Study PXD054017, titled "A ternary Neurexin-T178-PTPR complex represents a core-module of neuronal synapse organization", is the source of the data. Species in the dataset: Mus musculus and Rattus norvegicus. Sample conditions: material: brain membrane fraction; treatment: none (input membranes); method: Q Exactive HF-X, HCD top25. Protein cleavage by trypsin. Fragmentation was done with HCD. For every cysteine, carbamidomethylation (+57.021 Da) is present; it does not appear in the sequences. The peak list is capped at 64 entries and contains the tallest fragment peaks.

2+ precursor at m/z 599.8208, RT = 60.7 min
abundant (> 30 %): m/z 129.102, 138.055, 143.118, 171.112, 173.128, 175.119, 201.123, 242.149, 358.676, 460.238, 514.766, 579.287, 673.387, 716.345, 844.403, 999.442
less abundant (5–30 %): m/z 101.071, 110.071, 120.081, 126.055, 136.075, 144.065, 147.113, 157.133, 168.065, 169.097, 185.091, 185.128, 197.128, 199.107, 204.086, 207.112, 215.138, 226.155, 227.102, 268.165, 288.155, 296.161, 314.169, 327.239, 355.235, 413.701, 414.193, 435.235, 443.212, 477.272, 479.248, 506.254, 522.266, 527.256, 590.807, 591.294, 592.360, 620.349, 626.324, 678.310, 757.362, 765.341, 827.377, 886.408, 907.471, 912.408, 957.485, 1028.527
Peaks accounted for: 175.12 y1, 435.24 y3, 522.27 y4, 579.29 y5, 716.35 y6, 358.68 y6^2, 844.40 y7, 957.49 y8, 479.25 y8^2, 1028.53 y9, 514.77 y9^2, 171.11 b2, 242.15 b3, 355.24 b4, 620.35 b6, 827.38 y7-NH3, 413.70 y7-H2O^2, 414.19 y7-NH3^2, 506.25 y9-NH3^2, 143.12 a2, 327.24 a4, 592.36 a6, 157.13 internal-IA-CO, 185.09 internal-SP, 185.13 internal-IA, 101.07 imm(Q), 110.07 imm(H), 136.08 imm(Y)
First choice: GIALQHGSPYR
Confidence: 99%
Calculated mass: 1197.6255 Da
Bond coverage: 8 of 10
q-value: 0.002
Residues whose order the peaks leave open: G1-I2, P9-Y10